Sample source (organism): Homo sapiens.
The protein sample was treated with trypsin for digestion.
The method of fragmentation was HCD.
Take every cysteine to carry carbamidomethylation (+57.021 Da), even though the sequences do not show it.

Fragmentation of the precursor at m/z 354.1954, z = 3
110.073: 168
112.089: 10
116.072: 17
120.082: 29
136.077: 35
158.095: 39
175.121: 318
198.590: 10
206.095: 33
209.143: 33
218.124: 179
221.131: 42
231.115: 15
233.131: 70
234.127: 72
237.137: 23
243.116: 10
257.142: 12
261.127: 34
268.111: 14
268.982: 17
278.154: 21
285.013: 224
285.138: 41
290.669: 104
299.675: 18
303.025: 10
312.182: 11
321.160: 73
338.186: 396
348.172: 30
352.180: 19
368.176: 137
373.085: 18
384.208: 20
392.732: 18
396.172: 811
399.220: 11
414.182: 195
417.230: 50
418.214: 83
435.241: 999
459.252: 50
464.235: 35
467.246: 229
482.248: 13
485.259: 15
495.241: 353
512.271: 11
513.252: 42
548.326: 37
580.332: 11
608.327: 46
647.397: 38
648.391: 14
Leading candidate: [+42.0106]-HPHVLPYR
Assignment confidence: confident
Runners-up: none
Formula: C50H73N15O11
Calculated mass: 1059.5614 Da
Explained intensity: 49%
Cleavages seen: 6 of 7
Protein match: Small subunit processome component 20 homolog (UTP20, O75691)
Observed mass: 1059.564 Da
Order not fixed by the main ion series: H1-P2
Ion assignments:
* 110.07 = Imm-H
* 112.09 = Imm-R-17
* 136.08 = Imm-Y
* 158.10 = y1-17
* 175.12 = y1
* 209.14 = HV-28 internal
* 218.12 = y3(2+)
* 233.13 = PY-28 internal
* 237.14 = HV internal
* 261.13 = PY internal
* 321.16 = y2-17
* 338.19 = y2
* 392.73 = y6(2+)
* 417.23 = y3-18
* 418.21 = y3-17
* 435.24 = y3
* 548.33 = y4
* 647.40 = y5